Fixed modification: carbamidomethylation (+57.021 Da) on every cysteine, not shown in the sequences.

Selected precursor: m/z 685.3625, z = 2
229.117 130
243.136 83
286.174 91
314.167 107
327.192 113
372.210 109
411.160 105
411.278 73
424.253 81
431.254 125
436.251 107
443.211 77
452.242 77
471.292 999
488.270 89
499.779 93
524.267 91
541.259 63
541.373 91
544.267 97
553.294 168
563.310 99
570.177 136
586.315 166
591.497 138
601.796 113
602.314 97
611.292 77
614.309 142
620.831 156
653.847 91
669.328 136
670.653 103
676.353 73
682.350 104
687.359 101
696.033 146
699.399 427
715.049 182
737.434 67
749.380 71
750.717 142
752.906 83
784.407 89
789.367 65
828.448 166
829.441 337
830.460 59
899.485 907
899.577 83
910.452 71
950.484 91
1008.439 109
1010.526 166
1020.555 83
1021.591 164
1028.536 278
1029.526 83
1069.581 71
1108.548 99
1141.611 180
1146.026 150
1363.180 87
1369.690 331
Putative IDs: {"VEIEAEIDPQVK": "firm, 99%"}
Mass error: -2.3 ppm; Explained intensity: 40%; Protein: Nuclear autoantigenic sperm protein (Nasp, Q99MD9); Location: 292-303; Protein's organism: Mus musculus; Observed mass: 1368.710 Da; Termini: one end was not made by the enzyme
Explained peaks:
229.117 130 b2
243.136 83 unassigned
286.174 91 unassigned
314.167 107 unassigned
327.192 113 unassigned
372.210 109 unassigned
411.160 105 unassigned
411.278 73 unassigned
424.253 81 unassigned
431.254 125 unassigned
436.251 107 unassigned
443.211 77 EIEA internal
452.242 77 unassigned
471.292 999 y4
488.270 89 unassigned
499.779 93 unassigned
524.267 91 b5-H2O
541.259 63 unassigned
541.373 91 unassigned
544.267 97 unassigned
553.294 168 unassigned
563.310 99 unassigned
570.177 136 unassigned
586.315 166 y5
591.497 138 unassigned
601.796 113 unassigned
602.314 97 unassigned
611.292 77 unassigned
614.309 142 unassigned
620.831 156 unassigned
653.847 91 unassigned
669.328 136 unassigned
670.653 103 unassigned
676.353 73 p-H2O²⁺
682.350 104 unassigned
687.359 101 unassigned
696.033 146 unassigned
699.399 427 y6
715.049 182 unassigned
737.434 67 unassigned
749.380 71 unassigned
750.717 142 unassigned
752.906 83 unassigned
784.407 89 b7
789.367 65 unassigned
828.448 166 y7
829.441 337 unassigned
830.460 59 unassigned
899.485 907 y8
899.577 83 unassigned
910.452 71 unassigned
950.484 91 unassigned
1008.439 109 unassigned
1010.526 166 y9-H2O
1020.555 83 unassigned
1021.591 164 unassigned
1028.536 278 y9
1029.526 83 unassigned
1069.581 71 unassigned
1108.548 99 unassigned
1141.611 180 y10
1146.026 150 unassigned
1363.180 87 unassigned
1369.690 331 unassigned

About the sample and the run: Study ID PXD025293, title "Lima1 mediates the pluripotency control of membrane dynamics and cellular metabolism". Material from Mus musculus was analysed. Sample conditions: treatment: proximity-dependent biotinylation of Lima1 interactors; extract: anti-biotin antibody enrichment of biotinylated peptides. The peptides result from digestion with trypsin. The peptides were measured on timsTOF Pro. Fragments with a clear isotope pattern were recalculated as singly charged ions.